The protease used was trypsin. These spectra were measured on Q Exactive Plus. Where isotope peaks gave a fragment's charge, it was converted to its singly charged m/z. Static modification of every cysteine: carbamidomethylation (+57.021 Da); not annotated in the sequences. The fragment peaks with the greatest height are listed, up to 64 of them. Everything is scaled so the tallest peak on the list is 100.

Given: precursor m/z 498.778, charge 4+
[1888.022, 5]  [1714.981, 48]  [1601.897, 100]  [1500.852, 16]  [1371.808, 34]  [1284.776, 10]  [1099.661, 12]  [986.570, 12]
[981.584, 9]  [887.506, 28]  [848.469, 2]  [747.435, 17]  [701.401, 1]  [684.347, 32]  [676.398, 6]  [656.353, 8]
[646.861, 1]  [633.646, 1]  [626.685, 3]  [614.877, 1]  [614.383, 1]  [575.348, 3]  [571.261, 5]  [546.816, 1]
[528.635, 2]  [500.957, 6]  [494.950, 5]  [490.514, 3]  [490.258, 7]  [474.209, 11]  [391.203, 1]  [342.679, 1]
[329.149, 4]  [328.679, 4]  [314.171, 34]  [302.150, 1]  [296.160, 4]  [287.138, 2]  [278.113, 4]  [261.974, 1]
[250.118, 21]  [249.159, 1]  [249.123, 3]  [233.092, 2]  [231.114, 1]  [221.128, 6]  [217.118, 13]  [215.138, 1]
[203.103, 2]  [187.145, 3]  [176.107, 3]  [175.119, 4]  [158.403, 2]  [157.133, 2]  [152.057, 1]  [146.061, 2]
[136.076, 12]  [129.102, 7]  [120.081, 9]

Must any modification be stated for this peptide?
None.

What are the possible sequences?
NYITESGKIVPSRITGTR, secure

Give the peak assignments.
y1 at 175.119, y8 at 887.506, y9 at 986.570, y10 at 1099.661, y11²⁺ at 614.383, y12 at 1284.776, y13 at 1371.808, y14 at 1500.852, y14³⁺ at 500.957, y15 at 1601.897, y16 at 1714.981, y17³⁺ at 626.685, b2 at 278.113, a2 at 250.118, int IT-CO at 187.145, int IT at 215.138, immonium Y at 136.076

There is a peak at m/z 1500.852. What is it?
The peak at m/z 1500.852 is y14: the last 14 residues (ESGKIVPSRITGTR), charge 1+.

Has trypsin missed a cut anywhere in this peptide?
Yes, 2: after K8 and R13.